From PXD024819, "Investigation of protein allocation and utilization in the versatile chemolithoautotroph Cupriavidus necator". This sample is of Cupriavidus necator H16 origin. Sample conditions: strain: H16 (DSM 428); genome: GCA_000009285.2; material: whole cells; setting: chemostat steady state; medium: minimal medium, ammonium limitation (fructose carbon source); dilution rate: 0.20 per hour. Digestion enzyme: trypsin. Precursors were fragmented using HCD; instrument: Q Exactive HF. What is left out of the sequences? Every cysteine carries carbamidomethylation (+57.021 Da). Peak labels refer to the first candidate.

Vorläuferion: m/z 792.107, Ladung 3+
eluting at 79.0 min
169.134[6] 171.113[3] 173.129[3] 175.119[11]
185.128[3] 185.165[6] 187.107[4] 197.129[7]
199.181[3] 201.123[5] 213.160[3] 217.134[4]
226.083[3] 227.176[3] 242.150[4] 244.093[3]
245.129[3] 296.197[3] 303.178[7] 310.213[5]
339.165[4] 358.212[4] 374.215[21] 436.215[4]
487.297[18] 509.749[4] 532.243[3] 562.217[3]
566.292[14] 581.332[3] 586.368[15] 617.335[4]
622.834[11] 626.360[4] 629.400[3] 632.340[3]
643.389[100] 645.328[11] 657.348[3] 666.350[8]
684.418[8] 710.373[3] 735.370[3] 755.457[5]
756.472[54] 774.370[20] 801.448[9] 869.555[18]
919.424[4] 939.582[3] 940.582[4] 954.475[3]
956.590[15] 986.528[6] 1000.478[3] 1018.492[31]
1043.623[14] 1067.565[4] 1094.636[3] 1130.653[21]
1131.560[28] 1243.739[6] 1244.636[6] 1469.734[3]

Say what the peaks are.
y1 +R (175.12), y2 +Q (303.18), y3 +A (374.22), y4 +L (487.30), y5 +V (586.37), y6 +G (643.39), y7 +L (756.47), y8 +L (869.56), y9 +S (956.59), y10 +S (1043.62), y11 +S (1130.65), y12 +L (1243.74), b2 +LV (213.16), b5 +DM(+15.99)G (532.24), b6 +I (645.33), b7 +E (774.37), b9 +PF (1018.49), y6-NH3 (626.36), b6-CH4SO (581.33), b7-CH4SO (710.37), b9-H2O (1000.48), a2 (185.17), a6 (617.34), int. GI (171.11), int. LS-CO (173.13), int. LA (185.13), int. LL-CO (199.18), int. LS (201.12), int. PF-CO (217.13), int. LL (227.18), int. PF (245.13), int. PFL (358.21)

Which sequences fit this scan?
1. LVDM(+15.99)GIEPFLLSSSLLGVLAQR	99%

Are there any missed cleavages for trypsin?
It has none.

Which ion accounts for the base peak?
The peak at m/z 643.389 is the ion y6, which here means the last 6 residues (GVLAQR), charge 1+.